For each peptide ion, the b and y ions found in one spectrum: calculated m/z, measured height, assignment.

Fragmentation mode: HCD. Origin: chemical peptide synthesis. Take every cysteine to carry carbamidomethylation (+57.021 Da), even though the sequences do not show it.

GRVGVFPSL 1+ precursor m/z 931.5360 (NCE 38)
214.130:38 [b(2)]
219.134:28 [y(2)]
313.198:10 [b(3)]
316.187:100 [y(3)]
370.220:13 [b(4)]
463.255:46 [y(4)]
469.288:23 [b(5)]
616.357:31 [b(6)]
800.441:18 [b(8)]

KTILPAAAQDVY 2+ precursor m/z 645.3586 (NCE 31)
182.081:61 [y(1)]
230.150:7 [b(2)]
281.150:19 [y(2)]
343.234:16 [b(3)]
348.226:11 [b(7)++]
383.745:11 [b(8)++]
396.177:2 [y(3)]
447.774:5 [b(9)++]
456.318:86 [b(4)]
505.287:15 [b(10)++]
524.235:1 [y(4)]
553.371:5 [b(5)]
554.822:1 [b(11)++]
624.408:21 [b(6)]
695.445:52 [b(7)]
766.482:31 [b(8)]
834.399:16 [y(8)]
894.541:14 [b(9)]
947.483:2 [y(9)]
1009.568:100 [b(10)]
1108.636:15 [b(11)]

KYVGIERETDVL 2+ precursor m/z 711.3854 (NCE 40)
132.102:17 [y(1)]
231.170:8 [y(2)]
292.166:38 [b(2)]
391.234:25 [b(3)]
596.304:17 [b(10)++]
732.389:25 [y(6)]
861.431:21 [y(7)]
974.515:12 [y(8)]
975.526:4 [b(8)]
1031.537:100 [y(9)]
1130.605:100 [y(10)]
1191.600:21 [b(10)]
1293.668:42 [y(11)]

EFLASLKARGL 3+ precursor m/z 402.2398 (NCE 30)
272.682:9 [y(5)++]
277.118:1 [b(2)]
329.224:14 [y(6)++]
345.224:2 [y(3)]
372.740:49 [y(7)++]
408.259:100 [y(8)++]
416.262:28 [y(4)]
464.801:49 [y(9)++]
538.335:3 [y(10)++]
544.357:35 [y(5)]
657.441:10 [y(6)]
744.473:15 [y(7)]
815.510:6 [y(8)]